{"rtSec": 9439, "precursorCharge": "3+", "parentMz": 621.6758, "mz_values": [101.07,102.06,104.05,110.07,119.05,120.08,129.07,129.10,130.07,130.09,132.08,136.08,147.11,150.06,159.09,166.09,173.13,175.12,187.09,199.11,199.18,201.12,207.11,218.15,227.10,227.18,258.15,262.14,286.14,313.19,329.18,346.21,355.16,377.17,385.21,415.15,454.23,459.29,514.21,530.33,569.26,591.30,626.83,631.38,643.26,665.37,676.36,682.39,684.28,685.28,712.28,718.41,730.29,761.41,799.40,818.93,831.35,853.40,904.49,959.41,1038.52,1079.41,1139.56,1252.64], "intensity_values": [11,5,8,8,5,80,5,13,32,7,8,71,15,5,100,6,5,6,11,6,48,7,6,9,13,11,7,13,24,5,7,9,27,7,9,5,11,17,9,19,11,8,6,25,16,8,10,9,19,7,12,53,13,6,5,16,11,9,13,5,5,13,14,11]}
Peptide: LIDGIVLTK[Carbamidomethyl]FDTIDDK [likely]; alternatively IIDGIVLTK[Carbamidomethyl]FDTIDDK [unlikely]
Ions assigned, assuming the first: y1 147.11; y2 262.14; y3 377.17; y5 591.30; y7 853.40; y8 1038.52; y9 1139.56; y10 1252.64; y10(2+) 626.83; y11(2+) 676.36; y13(2+) 761.41; y14(2+) 818.93; b2 227.18; y1-H2O 129.10; y1-NH3 130.09; a2 199.18; internal-IDG 286.14; internal-DGIV 385.21; immonium F 120.08

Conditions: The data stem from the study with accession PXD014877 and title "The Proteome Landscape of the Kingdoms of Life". A survey of the proteomes of about 100 taxonomically diverse organisms from all kingdoms of life (bacteria, archaea, protists, fungi, plants, animals), measured with one standardized workflow using a microstructured chromatography column. Eukaryotic digests were split into 8 high-pH reversed-phase fractions, while prokaryotes were measured as single runs. The data are used to compare proteome composition across species and to train peptide property prediction. The sample: organism: Gallus gallus; fraction: high-pH fraction 7. Digestion enzyme: trypsin. Acquisition details: instrument Q Exactive, fragmentation HCD.